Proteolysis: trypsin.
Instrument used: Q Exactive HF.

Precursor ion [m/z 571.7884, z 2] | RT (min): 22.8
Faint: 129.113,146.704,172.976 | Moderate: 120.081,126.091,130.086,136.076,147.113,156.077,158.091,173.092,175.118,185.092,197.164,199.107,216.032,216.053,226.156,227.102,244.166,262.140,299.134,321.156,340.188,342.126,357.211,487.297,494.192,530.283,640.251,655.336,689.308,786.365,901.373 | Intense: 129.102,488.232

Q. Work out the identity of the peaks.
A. 147.113 y1 +K; 262.140 y2 +D; 488.232 y4 +PE; 689.308 y6 +SN; 786.365 y7 +P; 901.373 y8 +D; 357.211 b3 +KLD; 655.336 b6 +PSN; 129.102 y1-18; 130.086 y1-17; 340.188 b3-17; 299.134 PSN internal; 342.126 PED internal; 640.251 PSNPED internal

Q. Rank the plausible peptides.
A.
1. KLDPSNPEDK | 0.99

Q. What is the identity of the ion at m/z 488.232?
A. At m/z 488.232 the ion is y4, which denotes the last 4 residues (PEDK), charge 1+.

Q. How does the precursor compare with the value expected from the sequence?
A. theoretical_mz=571.7880; error=+0.6 ppm.

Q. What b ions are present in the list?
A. b3 and b6.